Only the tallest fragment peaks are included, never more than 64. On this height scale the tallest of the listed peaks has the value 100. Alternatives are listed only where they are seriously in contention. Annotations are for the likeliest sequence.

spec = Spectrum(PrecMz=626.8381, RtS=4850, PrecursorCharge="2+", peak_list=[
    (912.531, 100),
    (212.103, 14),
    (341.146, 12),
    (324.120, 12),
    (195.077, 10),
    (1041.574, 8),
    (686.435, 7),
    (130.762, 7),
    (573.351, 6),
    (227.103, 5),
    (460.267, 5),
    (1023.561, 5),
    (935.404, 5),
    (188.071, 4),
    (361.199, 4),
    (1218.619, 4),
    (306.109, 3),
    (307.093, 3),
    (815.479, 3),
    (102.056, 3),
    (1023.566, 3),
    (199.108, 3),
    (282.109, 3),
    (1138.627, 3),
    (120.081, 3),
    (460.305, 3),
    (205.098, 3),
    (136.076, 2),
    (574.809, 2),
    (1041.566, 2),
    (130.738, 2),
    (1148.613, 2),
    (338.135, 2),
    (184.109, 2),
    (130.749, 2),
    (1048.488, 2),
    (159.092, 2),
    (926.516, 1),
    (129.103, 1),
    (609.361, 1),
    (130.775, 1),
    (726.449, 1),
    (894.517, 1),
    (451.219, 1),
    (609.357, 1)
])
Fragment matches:
y1 +W	205.098
y2 +R	361.199
y3 +V	460.267
y4 +L	573.351
y5 +L	686.435
y6 +E	815.479
y7 +P	912.531
y8 +E	1041.574
y9 +P	1138.627
b2 +NP	212.103
b3 +E	341.146
y7-H2O	894.517
y8-H2O	1023.561
b2-NH3	195.077
b3-NH3	324.120
a2	184.109
internal PE-CO	199.108
internal PE	227.103
imm. E	102.056
imm. W	159.092
Proposed peptide: NPEPELLVRW (99%)
Modifications: none
Formula: C58H89N15O16
Calculated monoisotopic mass: 1251.6612 Da
Precursor error: +0.4 ppm
Bond coverage: 9 of 9
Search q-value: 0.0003
Observed mass: 1251.662 Da

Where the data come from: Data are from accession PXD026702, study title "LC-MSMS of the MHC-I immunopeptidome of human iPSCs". Species: Homo sapiens. Data were acquired on peptides that had not been treated with a protease. Note that the instrument was Q Exactive HF.